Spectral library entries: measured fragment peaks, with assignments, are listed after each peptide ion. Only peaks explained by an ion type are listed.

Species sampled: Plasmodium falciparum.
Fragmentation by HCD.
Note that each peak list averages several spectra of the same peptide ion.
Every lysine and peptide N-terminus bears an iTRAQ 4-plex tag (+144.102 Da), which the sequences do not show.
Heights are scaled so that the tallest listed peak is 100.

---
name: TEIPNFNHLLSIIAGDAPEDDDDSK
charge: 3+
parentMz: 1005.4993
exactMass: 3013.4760
mz: [110.072,145.109,183.150,199.108,201.124,211.144,212.103,218.162,227.102,246.157,291.215,341.146,375.200,378.247,460.289,473.214,488.284,493.274,532.729,540.768,549.279,605.821,608.302,610.273,653.852,662.364,687.211,696.874,699.380,705.879,723.326,753.416,838.355,846.447,960.492,967.394,1046.438,1064.450,1097.551,1135.487,1250.517,1307.535,1378.570,1491.657]
y: [49,19,12,5,4,13,6,4,8,6,45,14,39,80,11,7,65,24,9,9,100,55,25,8,5,36,5,64,10,22,20,17,13,10,39,5,4,35,6,21,5,10,8,8]
ann: ["H immonium","tag ion","int. IP-CO","int. PE-CO","int. LS","int. IP","int. PN","a1","int. PE","b1","y1","int. GDAP","b2","y2","a3","int. PNFN","b3","y3","y8^2+","b8-NH3^2+","b8^2+","b9^2+","y4","int. PNFNH","b10-NH3^2+","b10^2+","int. PEDDDD","b11-H2O^2+","b5","b11^2+","y5","b12-H2O^2+","y6","b6","b7","y7","y8-H2O","y8","b8","y9","y10","y11","y12","y13"]
Est. probability: 99%

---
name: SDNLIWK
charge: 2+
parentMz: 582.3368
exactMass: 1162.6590
mz: [145.108,159.092,200.140,204.145,228.135,230.078,232.141,291.216,341.218,343.162,347.169,433.218,444.185,460.268,461.213,477.296,546.302,573.335,573.827,574.295,590.380,659.388,687.381,703.464,817.508,873.461,932.536]
y: [23,8,3,6,4,5,9,79,2,5,28,5,3,7,42,100,28,7,17,61,36,4,26,9,13,3,7]
ann: ["tag ion","W immonium","int. NL-CO","a1","int. NL","int. DN","b1","y1","int. NLI","int. DNL","b2","a3","b3-NH3","y2-NH3","b3","y2","a4","precursor-H2O^2+","precursor-NH3^2+","b4","y3","a5","b5","y4","y5","b6","y6"]
Est. probability: 99%